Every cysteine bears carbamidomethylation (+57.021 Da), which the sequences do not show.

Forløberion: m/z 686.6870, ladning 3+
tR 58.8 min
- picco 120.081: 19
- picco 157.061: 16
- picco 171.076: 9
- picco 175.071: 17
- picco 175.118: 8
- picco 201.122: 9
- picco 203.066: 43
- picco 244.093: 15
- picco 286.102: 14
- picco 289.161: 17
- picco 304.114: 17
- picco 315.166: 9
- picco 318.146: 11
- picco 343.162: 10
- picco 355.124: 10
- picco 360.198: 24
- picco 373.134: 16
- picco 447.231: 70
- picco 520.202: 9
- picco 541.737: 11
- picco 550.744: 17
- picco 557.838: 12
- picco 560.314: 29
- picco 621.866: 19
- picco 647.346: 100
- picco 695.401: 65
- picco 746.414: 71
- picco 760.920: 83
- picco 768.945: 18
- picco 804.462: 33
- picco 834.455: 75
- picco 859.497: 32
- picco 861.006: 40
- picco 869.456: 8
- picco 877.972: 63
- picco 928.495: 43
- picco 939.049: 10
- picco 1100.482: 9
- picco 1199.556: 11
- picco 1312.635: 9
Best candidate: SDTSFMFQRVLVSLSAGGR [confident, 99%]
Error: +1.3 ppm
Bond coverage: 16 of 18
Protein match: Annexin A4 (ANXA4, P09525)
Protein's organism: Homo sapiens
Order not fixed by the main ion series: S1-D2
Marked peaks:
120.081  immonium F
175.071  a2
175.118  y1
201.122  internal SL
203.066  b2
286.102  b3-H2O
289.161  y3
304.114  b3
360.198  y4
373.134  b4-H2O
447.231  y5
520.202  b5-H2O
541.737  b9-H2O++
550.744  b9++
557.838  y11++
560.314  y6
621.866  y12++
647.346  y7
695.401  y13++
746.414  y8
760.920  y14++
834.455  y15++
859.497  y9
869.456  y16-NH3++
877.972  y16++
928.495  y17++
1100.482  b9
1199.556  b10
1312.635  b11

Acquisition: The sample comes from Homo sapiens. Digested with trypsin. Fragmentation was carried out by HCD.